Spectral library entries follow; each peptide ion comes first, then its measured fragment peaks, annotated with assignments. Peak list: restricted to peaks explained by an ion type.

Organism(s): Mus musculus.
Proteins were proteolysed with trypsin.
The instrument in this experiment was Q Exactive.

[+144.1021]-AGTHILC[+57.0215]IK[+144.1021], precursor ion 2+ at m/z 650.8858
110.071 Th, 27 Imm-H
145.108 Th, 41 intact tag
188.151 Th, 16 a1
216.146 Th, 23 b1
273.168 Th, 11 b2
291.215 Th, 94 y1
296.135 Th, 11 int(GTH)
346.221 Th, 17 a3
356.205 Th, 34 b3-18
374.215 Th, 26 b3
404.299 Th, 43 y2
483.280 Th, 39 a4
493.264 Th, 22 b4-18
511.275 Th, 76 b4
564.330 Th, 70 y3
596.365 Th, 19 a5
624.359 Th, 33 b5
677.414 Th, 100 y4
737.443 Th, 17 b6
790.498 Th, 44 y5
927.556 Th, 24 y6
1085.630 Th, 11 y8
ID confidence: 99%